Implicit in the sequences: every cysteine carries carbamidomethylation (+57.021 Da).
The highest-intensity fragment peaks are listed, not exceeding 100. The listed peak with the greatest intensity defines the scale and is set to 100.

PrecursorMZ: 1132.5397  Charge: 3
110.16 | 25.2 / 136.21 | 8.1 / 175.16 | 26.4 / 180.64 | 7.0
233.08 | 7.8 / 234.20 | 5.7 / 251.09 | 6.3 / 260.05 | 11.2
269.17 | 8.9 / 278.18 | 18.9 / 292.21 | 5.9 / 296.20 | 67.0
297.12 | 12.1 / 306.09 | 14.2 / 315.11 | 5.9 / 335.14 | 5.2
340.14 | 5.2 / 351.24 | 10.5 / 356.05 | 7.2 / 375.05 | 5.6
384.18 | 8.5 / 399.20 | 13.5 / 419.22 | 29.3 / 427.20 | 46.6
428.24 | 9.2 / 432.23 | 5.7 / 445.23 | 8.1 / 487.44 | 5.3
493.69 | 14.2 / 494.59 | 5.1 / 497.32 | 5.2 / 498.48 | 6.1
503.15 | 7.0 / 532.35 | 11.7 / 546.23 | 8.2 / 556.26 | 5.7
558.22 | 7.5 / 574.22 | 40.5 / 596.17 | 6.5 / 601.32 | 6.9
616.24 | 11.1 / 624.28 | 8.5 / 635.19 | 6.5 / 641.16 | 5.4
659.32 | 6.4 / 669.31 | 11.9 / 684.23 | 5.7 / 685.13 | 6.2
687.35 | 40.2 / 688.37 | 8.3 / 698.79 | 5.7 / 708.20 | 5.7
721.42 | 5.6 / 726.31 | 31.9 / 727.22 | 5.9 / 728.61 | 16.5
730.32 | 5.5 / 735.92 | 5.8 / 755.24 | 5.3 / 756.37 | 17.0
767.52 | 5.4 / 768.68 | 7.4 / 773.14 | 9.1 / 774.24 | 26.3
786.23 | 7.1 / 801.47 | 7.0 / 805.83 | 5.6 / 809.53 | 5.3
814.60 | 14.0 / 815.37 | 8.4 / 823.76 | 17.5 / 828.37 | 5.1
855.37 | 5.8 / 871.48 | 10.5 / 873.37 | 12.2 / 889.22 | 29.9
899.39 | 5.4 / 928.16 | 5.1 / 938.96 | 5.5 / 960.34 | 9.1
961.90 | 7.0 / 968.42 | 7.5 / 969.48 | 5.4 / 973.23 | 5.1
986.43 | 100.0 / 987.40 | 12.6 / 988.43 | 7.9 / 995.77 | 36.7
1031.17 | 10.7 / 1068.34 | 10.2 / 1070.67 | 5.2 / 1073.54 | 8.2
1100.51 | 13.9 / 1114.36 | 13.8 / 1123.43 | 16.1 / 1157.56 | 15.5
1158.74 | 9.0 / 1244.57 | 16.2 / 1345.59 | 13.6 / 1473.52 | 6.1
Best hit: ASHMFLSPDKDGQMTIYQTSGNPYGHIIMR
Match confidence: very strong
Mods: none | Calculated monoisotopic mass: 3394.5897 Da | Mass error: +2.2 ppm | Explained intensity: 55% | Bonds covered: 19 of 29 | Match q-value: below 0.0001 | Order taken from the database: A1-H3, P8-K10, D11-T15, I16-Y17, N22-P23
Marked peaks: 110.16 [immonium H]; 175.16 [y1]; 278.18 [b3-H2O]; 296.20 [b3]; 306.09 [y2]; 419.22 [y3]; 427.20 [b4]; 428.24 [b4 isotope]; 445.23 [y7++]; 493.69 [b9++ or y8++]; 532.35 [y4]; 546.23 [a5]; 556.26 [b5-H2O]; 574.22 [b5]; 659.32 [a6]; 669.31 [y5]; 687.35 [b6]; 688.37 [b6 isotope]; 726.31 [y6]; 727.22 [y6 isotope]; 756.37 [b7-H2O]; 774.24 [b7]; 823.76 [b15++]; 961.90 [b17++]; 986.43 [y8 or b9]; 1031.17 [b28+++]; 1100.51 [y9]; 1114.36 [b10]; 1157.56 [y10]; 1158.74 [y10 isotope]; 1244.57 [y11]; 1345.59 [y12]

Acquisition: Sample from Salmonella phage SPN3US. Recorded for this sample: material: cells; medium: M9CA medium with glucose. The peptides come from proteins digested with trypsin. The spectra were recorded on Orbitrap Fusion Lumos. Fragments were measured at unit resolution, so match them within 0.5 m/z.